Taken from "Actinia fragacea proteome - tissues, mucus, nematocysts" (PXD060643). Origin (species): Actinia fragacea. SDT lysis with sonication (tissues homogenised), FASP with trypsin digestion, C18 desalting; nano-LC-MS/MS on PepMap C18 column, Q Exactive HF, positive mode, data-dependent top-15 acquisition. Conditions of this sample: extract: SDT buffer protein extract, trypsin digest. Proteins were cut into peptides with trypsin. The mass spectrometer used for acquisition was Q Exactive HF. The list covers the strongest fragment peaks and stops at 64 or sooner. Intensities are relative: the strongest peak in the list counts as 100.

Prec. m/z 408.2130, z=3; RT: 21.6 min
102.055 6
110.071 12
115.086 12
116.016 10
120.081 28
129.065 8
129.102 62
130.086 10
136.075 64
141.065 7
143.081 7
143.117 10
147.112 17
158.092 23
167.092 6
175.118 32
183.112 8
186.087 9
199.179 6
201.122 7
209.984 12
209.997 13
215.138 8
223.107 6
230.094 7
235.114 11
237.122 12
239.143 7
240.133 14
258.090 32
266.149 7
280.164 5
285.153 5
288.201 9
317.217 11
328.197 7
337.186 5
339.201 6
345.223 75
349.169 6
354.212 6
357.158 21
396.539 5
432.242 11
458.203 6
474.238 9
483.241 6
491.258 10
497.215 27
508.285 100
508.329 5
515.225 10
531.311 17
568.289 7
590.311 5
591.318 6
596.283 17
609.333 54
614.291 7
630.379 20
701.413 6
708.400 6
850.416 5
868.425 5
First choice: EKPC[Carbamidomethyl]VTYGLR
ID confidence: confident
Monoisotopic mass: 1221.6176 Da
Intensity explained: 60%
Backbone bonds with an ion: 8 of 9
Observed mass: 1221.617 Da
Order taken from the database: E1-K2
Fragment matches:
y1: 175.118
y2: 288.201
y3: 345.223
y4: 508.285
y5: 609.333
y6: 708.400
y7: 868.425
y8++: 483.241
b4: 515.225
b5: 614.291
y1-NH3: 158.092
y3-NH3: 328.197
y4-NH3: 491.258
y5-H2O: 591.318
y7-H2O: 850.416
y8-H2O++: 474.238
b2-H2O: 240.133
b3-H2O: 337.186
b4-H2O: 497.215
b5-H2O: 596.283
b6-H2O++: 349.169
a1: 102.055
int VT-H2O: 183.112
int VT: 201.122
int PC[Carbamidomethyl]-CO: 230.094
int PC[Carbamidomethyl]: 258.090
int PC[Carbamidomethyl]V: 357.158
int PC[Carbamidomethyl]VT: 458.203
imm(Y): 136.075